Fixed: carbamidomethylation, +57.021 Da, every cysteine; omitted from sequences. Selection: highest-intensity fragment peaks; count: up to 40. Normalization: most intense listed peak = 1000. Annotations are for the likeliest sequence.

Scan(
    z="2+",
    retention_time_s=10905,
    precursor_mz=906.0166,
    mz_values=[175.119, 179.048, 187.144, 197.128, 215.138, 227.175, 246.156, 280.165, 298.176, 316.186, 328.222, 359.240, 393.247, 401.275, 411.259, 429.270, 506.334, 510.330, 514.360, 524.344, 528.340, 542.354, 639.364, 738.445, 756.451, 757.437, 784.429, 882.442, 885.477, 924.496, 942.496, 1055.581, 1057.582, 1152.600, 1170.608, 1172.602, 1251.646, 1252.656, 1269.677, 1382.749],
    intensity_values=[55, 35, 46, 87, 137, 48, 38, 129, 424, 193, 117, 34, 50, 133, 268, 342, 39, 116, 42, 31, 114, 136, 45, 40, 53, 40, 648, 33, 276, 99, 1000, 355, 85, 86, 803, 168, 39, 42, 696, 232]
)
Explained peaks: 175.119 y1, 187.144 a2, 197.128 b2-H2O, 215.138 b2, 227.175 int(LL), 246.156 y2, 298.176 b3-H2O, 316.186 b3, 328.222 int(TLL), 359.240 y3, 401.275 a4, 411.259 b4-H2O, 429.270 b4, 514.360 a5, 524.344 b5-H2O, 542.354 b5, 738.445 b7-H2O, 756.451 b7, 784.429 y7, 885.477 y8, 924.496 y9-H2O, 942.496 y9, 1055.581 y10, 1152.600 y11-H2O, 1170.608 y11, 1252.656 y12-NH3, 1269.677 y12, 1382.749 y13
First choice: ITTLLVDLGTPQAEIAR [99%]
Calculated mass: 1810.0200 Da; Error: -0.8 ppm; Bonds covered: 12 of 16; Organism: Homo sapiens

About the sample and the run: Sampled organism(s): Homo sapiens. Sample details: strain: K562; treatment: none (nuclear proteome); extract: nuclear extract, FASP digest; method: label-free, SAX fractionation; fraction: SAX pH 6. Peptide fragmentation: HCD.